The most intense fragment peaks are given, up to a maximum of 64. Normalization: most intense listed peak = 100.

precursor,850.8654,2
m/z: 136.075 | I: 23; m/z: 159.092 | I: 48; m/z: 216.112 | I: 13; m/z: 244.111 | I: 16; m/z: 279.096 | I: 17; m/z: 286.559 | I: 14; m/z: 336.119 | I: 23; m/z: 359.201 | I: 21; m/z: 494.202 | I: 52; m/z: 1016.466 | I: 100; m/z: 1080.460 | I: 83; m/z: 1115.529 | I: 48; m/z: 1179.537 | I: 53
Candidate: YDGWVTEM[Oxidation]QTDSPR 0.90
PTMs: oxidation on M8; Precursor mass error: +0.9 ppm; Intensity explained: 81%; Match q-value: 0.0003; Taxon: Chlamydomonas reinhardtii; Measured neutral mass: 1699.716 Da
Fragment assignments:
* 136.08 = immonium Y
* 159.09 = immonium W
* 279.10 = b2
* 336.12 = b3
* 359.20 = y3
* 1016.47 = y9-CH4SO
* 1080.46 = y9
* 1115.53 = y10-CH4SO
* 1179.54 = y10

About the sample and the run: The sample is from Chlamydomonas reinhardtii. Cleaved with trypsin. Data acquired on Orbitrap Fusion.